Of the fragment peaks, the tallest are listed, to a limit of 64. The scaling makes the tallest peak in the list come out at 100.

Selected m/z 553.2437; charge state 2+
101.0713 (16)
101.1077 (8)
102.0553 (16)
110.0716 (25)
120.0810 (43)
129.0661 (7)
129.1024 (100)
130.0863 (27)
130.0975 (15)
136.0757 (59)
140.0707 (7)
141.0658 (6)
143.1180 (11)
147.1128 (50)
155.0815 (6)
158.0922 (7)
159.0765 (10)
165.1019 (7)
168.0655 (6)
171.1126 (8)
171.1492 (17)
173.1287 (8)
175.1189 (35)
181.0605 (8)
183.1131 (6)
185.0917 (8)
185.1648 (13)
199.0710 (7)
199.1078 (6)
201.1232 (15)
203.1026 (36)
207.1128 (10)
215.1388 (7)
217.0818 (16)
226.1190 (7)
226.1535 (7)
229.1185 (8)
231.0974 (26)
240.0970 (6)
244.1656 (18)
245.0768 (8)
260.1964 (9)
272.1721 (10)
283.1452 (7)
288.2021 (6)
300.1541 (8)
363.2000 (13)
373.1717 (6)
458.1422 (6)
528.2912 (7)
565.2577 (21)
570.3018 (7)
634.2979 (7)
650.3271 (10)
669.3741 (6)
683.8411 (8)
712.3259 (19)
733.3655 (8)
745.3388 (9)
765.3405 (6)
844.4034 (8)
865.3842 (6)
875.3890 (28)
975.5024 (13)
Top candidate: TEYFSDTSR
Confidence: 99%
Modifications: none
Molecular formula: C47H68N12O19
Bonds covered: 5 of 8
Neutral mass: 1104.473 Da
Fragment annotation: 136.0757 -> imm(Y); 120.0810 -> imm(F); 203.1026 -> a(2); 175.1189 -> y(1); 875.3890 -> y(7); 231.0974 -> b(2); 565.2577 -> y(5); 712.3259 -> y(6); 102.0553 -> imm(E); 363.2000 -> y(3); 158.0922 -> y(1)-17

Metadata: Derived from Drosophila melanogaster. Digest: trypsin. Precursors were fragmented using HCD; instrument: Q Exactive.